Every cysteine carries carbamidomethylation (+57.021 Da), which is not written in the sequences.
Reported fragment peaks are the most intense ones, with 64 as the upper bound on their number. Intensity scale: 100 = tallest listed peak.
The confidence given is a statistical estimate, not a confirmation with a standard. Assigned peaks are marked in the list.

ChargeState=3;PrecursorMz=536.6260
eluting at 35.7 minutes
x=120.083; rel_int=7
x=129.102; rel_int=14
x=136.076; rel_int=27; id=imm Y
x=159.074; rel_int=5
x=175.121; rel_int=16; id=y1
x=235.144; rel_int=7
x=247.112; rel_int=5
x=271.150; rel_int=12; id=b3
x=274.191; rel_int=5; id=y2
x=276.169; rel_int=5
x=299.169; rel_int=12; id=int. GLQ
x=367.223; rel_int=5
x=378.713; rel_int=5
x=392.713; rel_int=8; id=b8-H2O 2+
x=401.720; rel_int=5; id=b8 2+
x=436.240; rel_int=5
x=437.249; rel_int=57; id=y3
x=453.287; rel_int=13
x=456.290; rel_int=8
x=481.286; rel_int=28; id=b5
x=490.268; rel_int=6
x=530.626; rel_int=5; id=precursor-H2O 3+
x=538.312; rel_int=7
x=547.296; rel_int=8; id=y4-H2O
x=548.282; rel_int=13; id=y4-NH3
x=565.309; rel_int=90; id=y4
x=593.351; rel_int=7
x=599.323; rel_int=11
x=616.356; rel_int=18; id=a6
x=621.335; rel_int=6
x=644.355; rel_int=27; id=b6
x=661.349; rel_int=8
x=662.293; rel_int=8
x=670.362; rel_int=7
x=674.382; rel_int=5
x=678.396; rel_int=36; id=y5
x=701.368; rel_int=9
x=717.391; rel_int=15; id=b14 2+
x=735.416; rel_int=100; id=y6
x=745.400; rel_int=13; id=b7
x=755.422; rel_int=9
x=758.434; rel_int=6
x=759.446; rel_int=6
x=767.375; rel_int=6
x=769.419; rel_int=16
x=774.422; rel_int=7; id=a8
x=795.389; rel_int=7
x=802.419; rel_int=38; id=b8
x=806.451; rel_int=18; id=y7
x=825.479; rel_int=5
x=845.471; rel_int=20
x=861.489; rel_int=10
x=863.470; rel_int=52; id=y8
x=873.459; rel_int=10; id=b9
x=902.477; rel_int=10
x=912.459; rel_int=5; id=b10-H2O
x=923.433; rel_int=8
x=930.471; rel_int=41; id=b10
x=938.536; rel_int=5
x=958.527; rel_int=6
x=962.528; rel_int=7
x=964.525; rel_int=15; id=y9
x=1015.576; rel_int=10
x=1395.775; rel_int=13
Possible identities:
1. GGRPLYTGAGLQYVR (prob. 99%)
Calculated monoisotopic mass: 1606.8580 Da | Error: -1.1 ppm | Explained intensity: 69% | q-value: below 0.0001 | Observed mass: 1606.856 Da | Stretches of unproven order: G1-R3, P4-L5

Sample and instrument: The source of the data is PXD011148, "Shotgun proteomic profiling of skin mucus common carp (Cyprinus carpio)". Biological source: Cyprinus carpio. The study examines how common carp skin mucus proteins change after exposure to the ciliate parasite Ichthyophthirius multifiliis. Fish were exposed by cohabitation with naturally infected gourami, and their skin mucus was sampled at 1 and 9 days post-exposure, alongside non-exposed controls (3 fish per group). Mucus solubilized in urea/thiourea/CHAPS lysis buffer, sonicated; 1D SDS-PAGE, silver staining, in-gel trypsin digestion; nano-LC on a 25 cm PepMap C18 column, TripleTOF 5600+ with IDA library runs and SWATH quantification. Conditions of this sample: material: skin mucus; treatment: non-exposed control; group: non-exposed control. Proteolytic enzyme: trypsin. Which instrument? TripleTOF 5600.